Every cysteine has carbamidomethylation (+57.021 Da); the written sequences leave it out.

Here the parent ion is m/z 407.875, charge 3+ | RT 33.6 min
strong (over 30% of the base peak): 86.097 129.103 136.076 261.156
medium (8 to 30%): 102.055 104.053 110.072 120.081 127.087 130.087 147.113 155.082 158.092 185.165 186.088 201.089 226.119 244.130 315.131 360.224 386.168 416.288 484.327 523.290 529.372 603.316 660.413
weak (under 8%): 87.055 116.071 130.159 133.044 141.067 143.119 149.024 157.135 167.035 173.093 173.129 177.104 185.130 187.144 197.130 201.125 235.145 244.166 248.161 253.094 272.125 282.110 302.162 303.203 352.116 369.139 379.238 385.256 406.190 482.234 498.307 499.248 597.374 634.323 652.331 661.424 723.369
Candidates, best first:
* NAEALAEYVNK (confidence 99%)
Chemical formula: C53H84N14O19
Monoisotopic mass: 1220.6037 Da
Bond coverage: 9 of 10
Precursor neutral mass: 1220.603 Da
Residues whose order the peaks leave open: N1-A2
Peaks accounted for: 86.10 (imm. L/I); 87.06 (a1); 102.06 (imm. E); 129.10 (y1-18); 130.09 (y1-17); 136.08 (imm. Y); 147.11 (y1); 157.14 (int(AL-28)); 158.09 (a2); 173.09 (int(AE-28)); 185.13 (int(AL)); 186.09 (b2); 201.09 (int(AE)); 244.13 (y2-17); 261.16 (y2); 272.13 (int(AEA)); 315.13 (b3); 360.22 (y3); 369.14 (b4-17); 386.17 (b4); 499.25 (b5); 523.29 (y4); 634.32 (y5-18); 652.33 (y5); 723.37 (y6)
Likely interfering peptide: GPMLLGVK [z=2] - 155.08 (b2); 303.20 (y3); 416.29 (y4); 529.37 (y5); 660.41 (y6)

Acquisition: The sample: organism: Arabidopsis thaliana; strain: Columbia; material: submerged culture medium; genotype: wild type; medium: B5 liquid medium with 1% sucrose; extract: Lys-C/trypsin digest. The digesting enzyme was trypsin. Measured on Q Exactive (HCD).